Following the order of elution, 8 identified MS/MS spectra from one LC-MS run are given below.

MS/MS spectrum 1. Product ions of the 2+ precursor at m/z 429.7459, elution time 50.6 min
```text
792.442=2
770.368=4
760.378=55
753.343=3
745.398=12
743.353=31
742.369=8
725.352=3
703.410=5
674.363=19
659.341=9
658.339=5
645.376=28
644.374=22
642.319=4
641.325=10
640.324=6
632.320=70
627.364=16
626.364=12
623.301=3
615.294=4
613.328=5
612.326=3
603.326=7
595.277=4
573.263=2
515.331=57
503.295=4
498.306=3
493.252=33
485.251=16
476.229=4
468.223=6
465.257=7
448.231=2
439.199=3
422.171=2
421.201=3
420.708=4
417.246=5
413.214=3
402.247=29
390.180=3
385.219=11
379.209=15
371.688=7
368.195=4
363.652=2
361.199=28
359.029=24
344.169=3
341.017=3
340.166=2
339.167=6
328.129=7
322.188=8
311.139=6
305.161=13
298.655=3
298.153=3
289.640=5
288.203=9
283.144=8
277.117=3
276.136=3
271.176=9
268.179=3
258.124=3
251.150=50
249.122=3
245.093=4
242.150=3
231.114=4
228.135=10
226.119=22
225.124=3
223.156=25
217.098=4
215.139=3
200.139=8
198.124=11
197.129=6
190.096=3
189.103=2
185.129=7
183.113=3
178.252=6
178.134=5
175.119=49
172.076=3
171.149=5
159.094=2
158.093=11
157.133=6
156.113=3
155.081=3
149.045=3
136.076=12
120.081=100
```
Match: LAAWLER
Chance of being right: 85%
Not ruled out: something else 15%
Cleavages seen: 5 of 6 | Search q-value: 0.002 | Order not fixed by the main ion series: L5-E6
Marked peaks: 175.119 = y1 | 417.246 = y3 | 603.326 = y4 | 674.363 = y5 | 745.398 = y6 | 185.129 = b2 | 158.093 = y1-NH3 | 157.133 = a2 | 159.094 = immonium W

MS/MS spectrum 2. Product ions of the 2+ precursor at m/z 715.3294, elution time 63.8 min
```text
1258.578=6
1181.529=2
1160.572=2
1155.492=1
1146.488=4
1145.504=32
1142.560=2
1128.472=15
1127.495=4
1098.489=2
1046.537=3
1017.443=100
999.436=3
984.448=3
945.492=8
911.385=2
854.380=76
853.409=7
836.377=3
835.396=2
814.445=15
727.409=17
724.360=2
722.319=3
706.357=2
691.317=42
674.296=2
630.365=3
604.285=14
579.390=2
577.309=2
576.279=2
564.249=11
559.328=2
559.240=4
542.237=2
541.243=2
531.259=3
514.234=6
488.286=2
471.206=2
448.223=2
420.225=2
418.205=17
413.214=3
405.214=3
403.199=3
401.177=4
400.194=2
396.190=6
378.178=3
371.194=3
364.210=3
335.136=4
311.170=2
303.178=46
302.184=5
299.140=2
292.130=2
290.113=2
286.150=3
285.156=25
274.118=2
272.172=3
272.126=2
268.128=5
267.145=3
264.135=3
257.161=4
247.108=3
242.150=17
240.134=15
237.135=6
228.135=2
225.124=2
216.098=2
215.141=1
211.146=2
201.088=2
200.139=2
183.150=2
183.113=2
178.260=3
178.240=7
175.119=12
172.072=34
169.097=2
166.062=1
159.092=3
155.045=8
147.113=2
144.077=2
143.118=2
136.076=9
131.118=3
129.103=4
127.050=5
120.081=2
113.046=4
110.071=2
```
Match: GNLQYYSWDGAR
Chance of being right: 99%
Cleavages seen: 9 of 11 | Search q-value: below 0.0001 | Order not fixed by the main ion series: G1-N2, G10-A11
Marked peaks: 175.119 = y1 | 303.178 = y3 | 418.205 = y4 | 604.285 = y5 | 691.317 = y6 | 854.380 = y7 | 1017.443 = y8 | 1145.504 = y9 | 1258.578 = y10 | 172.072 = b2 | 285.156 = b3 | 413.214 = b4 | 576.279 = b5 | 286.150 = y3-NH3 | 400.194 = y4-H2O | 401.177 = y4-NH3 | 674.296 = y6-NH3 | 836.377 = y7-H2O | 999.436 = y8-H2O | 1128.472 = y9-NH3 | 564.249 = y9-H2O(2+) | 155.045 = b2-NH3 | 267.145 = b3-H2O | 268.128 = b3-NH3 | 396.190 = b4-NH3 | 722.319 = b6-NH3 | 144.077 = a2 | 257.161 = a3 | 200.139 = internal-NL-CO | 228.135 = internal-NL | 242.150 = internal-LQ | 264.135 = internal-QY-CO | 274.118 = internal-SW | 292.130 = internal-QY | 405.214 = internal-LQY | 136.076 = immonium Y | 159.092 = immonium W
Likely co-fragmented peptide: VHSISAEEMNTMSPAAALER (3+), giving 237.135 = b2 | 488.286 = y4 | 724.360 = b7 | 727.409 = y7 | 814.445 = y8 | 853.409 = b8 | 984.448 = b9 | 1046.537 = y10 | 1098.489 = b10 | 1160.572 = y11

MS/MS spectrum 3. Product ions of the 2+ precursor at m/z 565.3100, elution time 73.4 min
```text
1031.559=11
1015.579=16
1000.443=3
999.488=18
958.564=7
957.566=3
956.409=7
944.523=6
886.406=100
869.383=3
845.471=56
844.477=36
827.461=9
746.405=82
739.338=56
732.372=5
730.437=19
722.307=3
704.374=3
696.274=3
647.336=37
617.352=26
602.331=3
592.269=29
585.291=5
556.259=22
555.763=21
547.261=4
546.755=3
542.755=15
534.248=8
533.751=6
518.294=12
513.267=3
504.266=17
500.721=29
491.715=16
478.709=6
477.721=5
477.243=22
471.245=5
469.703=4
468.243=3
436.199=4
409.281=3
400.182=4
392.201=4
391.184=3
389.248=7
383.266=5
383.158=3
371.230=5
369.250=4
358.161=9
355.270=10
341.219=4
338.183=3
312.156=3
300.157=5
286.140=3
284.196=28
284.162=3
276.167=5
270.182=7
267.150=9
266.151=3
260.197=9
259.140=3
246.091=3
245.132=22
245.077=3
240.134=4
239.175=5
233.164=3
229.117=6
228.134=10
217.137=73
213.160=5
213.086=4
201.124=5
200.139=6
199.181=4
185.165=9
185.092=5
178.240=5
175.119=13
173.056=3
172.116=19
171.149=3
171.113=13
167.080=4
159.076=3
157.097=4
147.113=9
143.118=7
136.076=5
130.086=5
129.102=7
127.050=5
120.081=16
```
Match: GDINLIDEIK
Chance of being right: 90%
Cleavages seen: 7 of 9 | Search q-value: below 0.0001 | Order not fixed by the main ion series: G1-D2, D7-E8
Marked peaks: 147.113 = y1 | 260.197 = y2 | 504.266 = y4 | 617.352 = y5 | 730.437 = y6 | 844.477 = y7 | 957.566 = y8 | 173.056 = b2 | 286.140 = b3 | 400.182 = b4 | 513.267 = b5 | 129.102 = y1-H2O | 130.086 = y1-NH3 | 371.230 = y3-H2O | 383.158 = b4-NH3
Likely co-fragmented peptide: LGLVVEELTR (2+), giving 171.113 = b2 | 175.119 = y1 | 276.167 = y2 | 284.196 = b3 | 383.266 = b4 | 389.248 = y3 | 518.294 = y4 | 647.336 = y5 | 746.405 = y6 | 845.471 = y7 | 958.564 = y8 | 1015.579 = y9

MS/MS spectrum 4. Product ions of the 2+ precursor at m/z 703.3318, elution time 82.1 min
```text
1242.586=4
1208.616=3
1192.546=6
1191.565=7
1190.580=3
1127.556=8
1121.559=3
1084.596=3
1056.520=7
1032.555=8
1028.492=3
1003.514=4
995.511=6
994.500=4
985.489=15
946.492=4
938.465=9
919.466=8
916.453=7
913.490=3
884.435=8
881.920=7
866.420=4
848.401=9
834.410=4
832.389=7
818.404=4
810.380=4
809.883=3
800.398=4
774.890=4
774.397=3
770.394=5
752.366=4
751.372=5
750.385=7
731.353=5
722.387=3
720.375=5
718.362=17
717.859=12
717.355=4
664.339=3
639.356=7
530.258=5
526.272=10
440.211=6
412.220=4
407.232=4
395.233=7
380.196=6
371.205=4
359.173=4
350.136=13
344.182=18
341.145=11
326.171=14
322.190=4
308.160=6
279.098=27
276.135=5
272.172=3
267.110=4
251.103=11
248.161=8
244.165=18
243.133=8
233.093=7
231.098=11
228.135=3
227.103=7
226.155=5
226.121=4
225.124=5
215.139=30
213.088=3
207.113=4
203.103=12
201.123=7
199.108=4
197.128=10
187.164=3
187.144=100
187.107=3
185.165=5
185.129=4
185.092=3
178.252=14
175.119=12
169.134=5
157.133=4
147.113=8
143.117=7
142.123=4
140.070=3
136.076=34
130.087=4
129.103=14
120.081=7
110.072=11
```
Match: YDAATNMLMFTK
Chance of being right: 99%
Cleavages seen: 11 of 11 | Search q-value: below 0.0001 | Order not fixed by the main ion series: none
Marked peaks: 147.113 = y1 | 248.161 = y2 | 395.233 = y3 | 526.272 = y4 | 639.356 = y5 | 770.394 = y6 | 884.435 = y7 | 985.489 = y8 | 1056.520 = y9 | 1127.556 = y10 | 1242.586 = y11 | 279.098 = b2 | 350.136 = b3 | 129.103 = y1-H2O | 130.087 = y1-NH3 | 866.420 = y7-H2O | 251.103 = a2 | 359.173 = internal-NML | 120.081 = immonium F | 136.076 = immonium Y
Likely co-fragmented peptide: AGFVIAQVTVMDR (2+), giving 175.119 = y1 | 276.135 = b3 | 720.375 = y6 | 919.466 = y8 | 1032.555 = y9

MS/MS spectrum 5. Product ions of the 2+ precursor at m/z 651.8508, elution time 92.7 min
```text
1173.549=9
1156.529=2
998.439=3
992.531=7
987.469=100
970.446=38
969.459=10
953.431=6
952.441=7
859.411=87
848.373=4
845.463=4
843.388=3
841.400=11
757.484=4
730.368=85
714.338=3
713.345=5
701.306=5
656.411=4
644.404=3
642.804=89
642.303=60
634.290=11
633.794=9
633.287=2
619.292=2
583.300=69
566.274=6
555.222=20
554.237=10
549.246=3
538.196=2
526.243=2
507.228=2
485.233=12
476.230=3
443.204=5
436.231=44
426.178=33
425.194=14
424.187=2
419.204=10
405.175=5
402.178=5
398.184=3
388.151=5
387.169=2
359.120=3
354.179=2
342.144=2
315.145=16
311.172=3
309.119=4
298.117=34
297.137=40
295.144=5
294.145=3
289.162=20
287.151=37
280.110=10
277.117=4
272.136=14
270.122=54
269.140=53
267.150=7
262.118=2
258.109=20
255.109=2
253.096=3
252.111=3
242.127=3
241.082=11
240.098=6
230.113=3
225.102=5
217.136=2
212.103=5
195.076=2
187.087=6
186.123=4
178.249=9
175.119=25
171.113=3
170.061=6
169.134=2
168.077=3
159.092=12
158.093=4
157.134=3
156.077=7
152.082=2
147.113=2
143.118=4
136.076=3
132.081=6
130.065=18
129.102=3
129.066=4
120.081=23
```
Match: NPVFLLDEIDK
Chance of being right: 90%
Cleavages seen: 5 of 10 | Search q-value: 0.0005 | Order not fixed by the main ion series: N1-P2, D7-D10
Marked peaks: 147.113 = y1 | 619.292 = y5 | 845.463 = y7 | 992.531 = y8 | 212.103 = b2 | 311.172 = b3 | 129.102 = y1-H2O | 195.076 = b2-NH3 | 294.145 = b3-NH3 | 120.081 = immonium F
Likely co-fragmented peptide: QWQEFFFNR (2+), giving 175.119 = y1 | 289.162 = y2 | 315.145 = b2 | 436.231 = y3 | 443.204 = b3 | 583.300 = y4 | 730.368 = y5 | 859.411 = y6 | 987.469 = y7 | 1173.549 = y8

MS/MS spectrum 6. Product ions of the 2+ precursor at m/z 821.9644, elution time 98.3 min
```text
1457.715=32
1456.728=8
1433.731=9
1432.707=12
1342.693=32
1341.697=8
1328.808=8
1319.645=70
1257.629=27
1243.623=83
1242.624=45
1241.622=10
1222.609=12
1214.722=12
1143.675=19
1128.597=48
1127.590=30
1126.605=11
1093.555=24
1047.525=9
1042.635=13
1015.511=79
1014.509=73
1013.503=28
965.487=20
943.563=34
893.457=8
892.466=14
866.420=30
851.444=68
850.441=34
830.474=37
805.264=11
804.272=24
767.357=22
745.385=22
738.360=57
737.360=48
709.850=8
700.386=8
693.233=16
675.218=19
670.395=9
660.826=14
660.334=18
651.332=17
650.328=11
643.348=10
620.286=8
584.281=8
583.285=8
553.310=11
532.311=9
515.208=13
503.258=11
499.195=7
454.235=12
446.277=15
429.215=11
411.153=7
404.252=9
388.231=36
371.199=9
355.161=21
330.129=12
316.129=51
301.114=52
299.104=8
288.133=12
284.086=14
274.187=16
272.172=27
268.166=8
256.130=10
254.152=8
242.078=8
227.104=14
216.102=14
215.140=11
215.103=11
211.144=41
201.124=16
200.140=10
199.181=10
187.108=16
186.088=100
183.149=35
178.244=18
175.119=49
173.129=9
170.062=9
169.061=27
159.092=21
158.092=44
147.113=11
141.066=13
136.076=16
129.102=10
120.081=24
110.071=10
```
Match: WEIATVLGIQQGTVK
Chance of being right: 90%
Cleavages seen: 9 of 14 | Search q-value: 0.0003 | Order not fixed by the main ion series: W1-E2, G8-Q10, G12-V14
Marked peaks: 147.113 = y1 | 404.252 = y4 | 532.311 = y5 | 830.474 = y8 | 943.563 = y9 | 1042.635 = y10 | 1143.675 = y11 | 1214.722 = y12 | 316.129 = b2 | 429.215 = b3 | 129.102 = y1-H2O | 643.348 = y6-NH3 | 583.285 = b5-H2O | 288.133 = a2 | 159.092 = immonium W
Likely co-fragmented peptide: NADVDLYISFDNVR (2+), giving 175.119 = y1 | 186.088 = b2 | 274.187 = y2 | 301.114 = b3 | 388.231 = y3 | 503.258 = y4 | 515.208 = b5 | 650.328 = y5 | 737.360 = y6 | 850.441 = y7 | 1013.503 = y8 | 1241.622 = y10

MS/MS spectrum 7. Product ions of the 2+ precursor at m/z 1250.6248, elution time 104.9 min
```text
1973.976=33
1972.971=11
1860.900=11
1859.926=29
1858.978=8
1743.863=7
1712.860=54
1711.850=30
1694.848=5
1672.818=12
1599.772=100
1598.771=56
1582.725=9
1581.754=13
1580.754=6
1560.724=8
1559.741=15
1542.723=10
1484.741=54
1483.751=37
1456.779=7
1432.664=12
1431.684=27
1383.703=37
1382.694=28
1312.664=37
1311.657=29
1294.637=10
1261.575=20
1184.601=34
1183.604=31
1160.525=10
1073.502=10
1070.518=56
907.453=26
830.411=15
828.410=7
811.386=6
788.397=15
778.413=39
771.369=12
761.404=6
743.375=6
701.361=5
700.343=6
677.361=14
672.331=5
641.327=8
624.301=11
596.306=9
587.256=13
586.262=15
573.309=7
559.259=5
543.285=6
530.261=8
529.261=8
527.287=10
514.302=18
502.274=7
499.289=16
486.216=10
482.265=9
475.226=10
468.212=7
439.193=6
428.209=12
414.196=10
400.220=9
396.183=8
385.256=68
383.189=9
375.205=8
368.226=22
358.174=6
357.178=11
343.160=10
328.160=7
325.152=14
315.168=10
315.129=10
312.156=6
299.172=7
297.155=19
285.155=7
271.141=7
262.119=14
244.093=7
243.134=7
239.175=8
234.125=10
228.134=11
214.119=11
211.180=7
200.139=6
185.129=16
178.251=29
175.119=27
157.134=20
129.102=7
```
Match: NLEEVTAAIQGITSGADEQAGAAQR
Chance of being right: 99%
Cleavages seen: 15 of 24 | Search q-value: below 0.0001 | Order not fixed by the main ion series: N1-L2, V5-A7, G11-I12, G15-D17, G21-Q24
Marked peaks: 175.119 = y1 | 502.274 = y5 | 573.309 = y6 | 701.361 = y7 | 830.411 = y8 | 1073.502 = y11 | 1160.525 = y12 | 1261.575 = y13 | 1431.684 = y15 | 1559.741 = y16 | 1672.818 = y17 | 1743.863 = y18 | 228.134 = b2 | 357.178 = b3 | 486.216 = b4 | 828.410 = b8 | 1542.723 = y16-NH3 | 771.369 = y16-H2O(2+) | 1184.601 = y24-H2O(2+) | 468.212 = b4-H2O | 811.386 = b8-NH3 | 200.139 = a2 | 244.093 = internal-GAD | 271.141 = internal-AAQ | 299.172 = internal-IQG | 328.160 = internal-QAGA | 400.220 = internal-QGIT
Likely co-fragmented peptide: ALEGGVNFIDTAQIYETYEPIR (2+), giving 185.129 = b2 | 385.256 = y3 | 641.327 = b7 | 677.361 = y5 | 778.413 = y6 | 788.397 = b8 | 907.453 = y7 | 1070.518 = y8 | 1183.604 = y9 | 1311.657 = y10 | 1382.694 = y11 | 1483.751 = y12 | 1598.771 = y13 | 1711.850 = y14 | 1972.971 = y16

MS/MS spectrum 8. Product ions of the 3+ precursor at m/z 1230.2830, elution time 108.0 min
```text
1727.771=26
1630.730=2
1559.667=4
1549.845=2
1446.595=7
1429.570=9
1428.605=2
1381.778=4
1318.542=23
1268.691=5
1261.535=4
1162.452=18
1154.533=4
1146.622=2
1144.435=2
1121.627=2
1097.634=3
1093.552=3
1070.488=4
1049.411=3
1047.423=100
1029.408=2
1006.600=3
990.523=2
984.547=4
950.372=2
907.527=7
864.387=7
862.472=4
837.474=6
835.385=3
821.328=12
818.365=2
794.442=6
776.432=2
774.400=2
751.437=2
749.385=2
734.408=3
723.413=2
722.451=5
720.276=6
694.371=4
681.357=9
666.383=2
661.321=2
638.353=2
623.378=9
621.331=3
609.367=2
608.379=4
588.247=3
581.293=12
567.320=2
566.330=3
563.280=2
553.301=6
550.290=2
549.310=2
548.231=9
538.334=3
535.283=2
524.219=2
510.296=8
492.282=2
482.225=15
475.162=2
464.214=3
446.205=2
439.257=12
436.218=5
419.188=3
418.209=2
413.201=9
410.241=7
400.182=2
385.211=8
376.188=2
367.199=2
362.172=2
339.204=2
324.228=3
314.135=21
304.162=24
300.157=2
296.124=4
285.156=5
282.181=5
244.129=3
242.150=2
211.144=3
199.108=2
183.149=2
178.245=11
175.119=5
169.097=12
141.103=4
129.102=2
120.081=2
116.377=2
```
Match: GVQPLLDAIVDFLPAPTDVPAIQGVDPETGDEDER
Chance of being right: 99%
Cleavages seen: 25 of 34 | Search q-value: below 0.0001 | Order not fixed by the main ion series: G1-Q3, P4-L6, P14-A15, P16-V19, G30-D31
Marked peaks: 175.119 = y1 | 304.162 = y2 | 419.188 = y3 | 548.231 = y4 | 720.276 = y6 | 821.328 = y7 | 950.372 = y8 | 1047.423 = y9 | 524.219 = y9(2+) | 1162.452 = y10 | 1261.535 = y11 | 1318.542 = y12 | 1446.595 = y13 | 1559.667 = y14 | 1630.730 = y15 | 1727.771 = y16 | 864.387 = y16(2+) | 1070.488 = y20(2+) | 1154.533 = y22(2+) | 285.156 = b3 | 608.379 = b6 | 723.413 = b7 | 794.442 = b8 | 907.527 = b9 | 1006.600 = b10 | 1121.627 = b11 | 1268.691 = b12 | 1381.778 = b13 | 1549.845 = b15 | 1029.408 = y9-H2O | 1144.435 = y10-H2O | 1428.605 = y13-H2O | 1429.570 = y13-NH3 | 776.432 = b8-H2O | 129.102 = a2 | 141.103 = internal-PA-CO | 169.097 = internal-PA | 183.149 = internal-PL-CO | 199.108 = internal-PT | 211.144 = internal-PL | 242.150 = internal-IQ | 282.181 = internal-LPA | 296.124 = internal-PTD-H2O | 300.157 = internal-LDA | 314.135 = internal-PTD | 324.228 = internal-PLL | 339.204 = internal-QPL | 362.172 = internal-VDF | 367.199 = internal-PAPT | 376.188 = internal-DFL | 400.182 = internal-QGVD | 410.241 = internal-PAIQ | 413.201 = internal-PTDV | 439.257 = internal-PLLD | 482.225 = internal-PAPTD | 510.296 = internal-PLLDA | 566.330 = internal-PAIQGV | 581.293 = internal-PAPTDV | 623.378 = internal-PLLDAI | 120.081 = immonium F

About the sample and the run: The sample material stems from Moorella thermoacetica ATCC 39073. Sample details: strain: ATCC 39073. Enzymatic digestion was performed using trypsin. The instrument in this experiment was Orbitrap Fusion Lumos; ions were fragmented by HCD.